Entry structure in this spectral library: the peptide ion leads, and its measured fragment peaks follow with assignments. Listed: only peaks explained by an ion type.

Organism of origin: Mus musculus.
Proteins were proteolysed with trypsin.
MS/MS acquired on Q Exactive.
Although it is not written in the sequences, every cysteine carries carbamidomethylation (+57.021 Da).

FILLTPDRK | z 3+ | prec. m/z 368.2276
120.081	999	immonium F
129.103	31	y1-H2O
187.145	37	internal-LT-CO
199.181	430	internal-IL-CO
215.139	36	internal-LT
227.176	246	internal-IL
233.165	519	a2
258.151	146	y4²⁺
261.161	178	b2
299.670	76	y5-H2O²⁺
303.214	147	y2
308.675	111	y5²⁺
328.227	36	internal-LLT
356.213	44	y6-H2O²⁺
374.243	74	b3
412.754	78	y7-H2O²⁺
418.244	27	y3
421.762	36	y7²⁺
497.289	23	y4-H2O
515.296	455	y4
616.343	394	y5
711.415	42	y6-H2O
729.427	166	y6
P(correct): 99%

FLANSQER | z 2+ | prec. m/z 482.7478
120.081	756	immonium F
158.093	17	y1-NH3
175.119	81	y1
186.089	17	internal-AN
233.166	671	a2
261.160	205	b2
304.163	19	y2
332.198	19	b3
414.207	15	y3-H2O
432.221	29	y3
502.229	12	y4-NH3
519.254	91	y4
616.275	25	y5-NH3
633.297	222	y5
686.322	27	y6-H2O
687.308	89	y6-NH3
704.334	999	y6
817.418	139	y7
P(correct): 99%

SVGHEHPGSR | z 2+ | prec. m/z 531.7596
110.072	372	immonium H
159.114	542	a2
175.120	153	y1
187.109	205	b2
353.197	217	a4
381.190	214	b4
410.198	598	y7²⁺
416.225	980	y4
438.707	999	y8²⁺
510.234	418	b5
522.755	254	precursor-H2O²⁺
553.289	808	y5
647.286	373	b6
682.333	722	y6
876.411	602	y8
P(correct): 99%

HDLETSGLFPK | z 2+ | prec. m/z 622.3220
110.072	865	immonium H
120.081	281	immonium F
129.103	382	y1-H2O
130.087	103	y1-NH3
147.113	212	y1
226.156	226	y2-H2O
244.166	999	y2
253.094	567	b2
348.169	126	b3-H2O
366.178	128	b3
391.235	164	y3
495.220	101	b4
578.260	50	b5-H2O
613.319	56	precursor-H2O²⁺
613.802	438	precursor-NH3²⁺
740.324	118	b7
749.416	118	y7
835.398	66	b8-H2O
853.406	313	b8
878.464	86	y8
982.456	68	b9-H2O
991.553	285	y9
1000.475	275	b9
1106.575	290	y10
P(correct): 99%

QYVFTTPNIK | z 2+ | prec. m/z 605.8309
120.081	999	immonium F
129.103	394	y1-H2O
136.077	331	immonium Y
147.114	247	y1
212.104	165	internal-PN
264.137	448	a2
274.121	434	b2-H2O
292.131	256	b2
373.186	121	b3-H2O
374.172	174	b3-NH3
391.199	189	b3
471.293	727	y4
572.346	282	y5
596.823	591	precursor-H2O²⁺
673.391	420	y6
820.459	943	y7
919.528	554	y8
P(correct): 99%